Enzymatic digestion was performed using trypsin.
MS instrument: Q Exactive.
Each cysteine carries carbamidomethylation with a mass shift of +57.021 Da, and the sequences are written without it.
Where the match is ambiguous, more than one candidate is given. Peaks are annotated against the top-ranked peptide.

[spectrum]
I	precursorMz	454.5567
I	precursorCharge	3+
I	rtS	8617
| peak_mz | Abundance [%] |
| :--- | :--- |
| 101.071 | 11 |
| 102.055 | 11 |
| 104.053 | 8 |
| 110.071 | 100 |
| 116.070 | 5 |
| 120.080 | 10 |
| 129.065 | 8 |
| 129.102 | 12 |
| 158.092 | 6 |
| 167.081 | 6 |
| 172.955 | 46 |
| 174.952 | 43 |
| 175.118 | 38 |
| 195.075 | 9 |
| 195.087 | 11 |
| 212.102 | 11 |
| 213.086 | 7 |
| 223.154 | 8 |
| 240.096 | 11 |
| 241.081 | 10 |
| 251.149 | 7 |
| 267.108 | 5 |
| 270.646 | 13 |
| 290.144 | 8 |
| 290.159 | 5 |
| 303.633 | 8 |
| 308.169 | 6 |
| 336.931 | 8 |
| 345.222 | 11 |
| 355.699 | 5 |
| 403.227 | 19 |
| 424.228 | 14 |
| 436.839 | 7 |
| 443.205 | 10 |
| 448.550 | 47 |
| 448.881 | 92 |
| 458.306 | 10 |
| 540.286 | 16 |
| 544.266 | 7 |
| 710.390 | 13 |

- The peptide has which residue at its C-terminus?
  R, arginine.

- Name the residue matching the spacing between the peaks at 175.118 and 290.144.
  Gap of 115.026 observed, consistent with residue mass 115.027 for aspartate (D).

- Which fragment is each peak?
  a1: 101.071
immonium E: 102.055
immonium H: 110.071
y1-NH3: 158.092
y1: 175.118
internal HG: 195.087
internal LH-CO: 223.154
b2-H2O: 240.096
b2-NH3: 241.081
internal LH: 251.149
internal EH: 267.108
y4²⁺: 270.646
y2: 290.144
internal HGL: 308.169
y6²⁺: 355.699
y3: 403.227
y7²⁺: 424.228
p-H2O³⁺: 448.550
p-NH3³⁺: 448.881
y4: 540.286
y9-NH3²⁺: 544.266
y6: 710.390

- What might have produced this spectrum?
  #1 QEQEHGLHIDR (0.99)